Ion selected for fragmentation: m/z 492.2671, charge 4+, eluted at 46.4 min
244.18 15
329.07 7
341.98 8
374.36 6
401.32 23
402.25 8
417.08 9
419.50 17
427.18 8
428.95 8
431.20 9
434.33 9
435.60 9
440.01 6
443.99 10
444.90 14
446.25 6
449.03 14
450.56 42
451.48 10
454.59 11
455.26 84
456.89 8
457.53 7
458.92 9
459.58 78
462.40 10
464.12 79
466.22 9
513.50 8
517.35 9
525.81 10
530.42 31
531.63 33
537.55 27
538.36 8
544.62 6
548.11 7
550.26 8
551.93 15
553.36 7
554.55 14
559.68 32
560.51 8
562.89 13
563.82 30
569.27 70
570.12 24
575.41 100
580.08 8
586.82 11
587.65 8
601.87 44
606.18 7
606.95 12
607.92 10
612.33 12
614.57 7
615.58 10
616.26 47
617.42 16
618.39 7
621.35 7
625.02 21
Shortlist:
- DQIRTSQGPKHTSEIRL | 0.99
Modified residues: none
Elemental formula: C82H140N28O28
Calculated monoisotopic mass: 1965.0392 Da
Precursor error: +0.1 ppm
Share of listed intensity explained: 22%
Backbone bonds with an ion: 6 of 16
From protein: Probable succinate dehydrogenase [ubiquinone] flavoprotein subunit, mitochondrial (sdh1, Q9UTJ7)
Protein's organism: Schizosaccharomyces pombe
Precursor neutral mass: 1965.039 Da
Order not shown by the fragments: D1-Q2, I3-T5, S6-Q7, P9-S13, I15-L17
Fragment assignments: 244.18 [b2], 401.32 [y3], 402.25 [y3 isotope], 443.99 [b8 2+], 530.42 [y4], 569.27 [y10 2+], 575.41 [y15 3+], 614.57 [b5]

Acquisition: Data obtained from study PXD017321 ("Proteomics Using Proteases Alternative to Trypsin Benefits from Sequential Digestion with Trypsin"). The sample was prepared from Schizosaccharomyces pombe OY26. Conditions of this sample: strain: oy26; material: whole cell lysate; extract: in-gel digest with AspN. Protein cleavage by Asp-N. Run on LTQ Orbitrap Elite, fragmented with CID. Fragment tolerance: 0.5 m/z.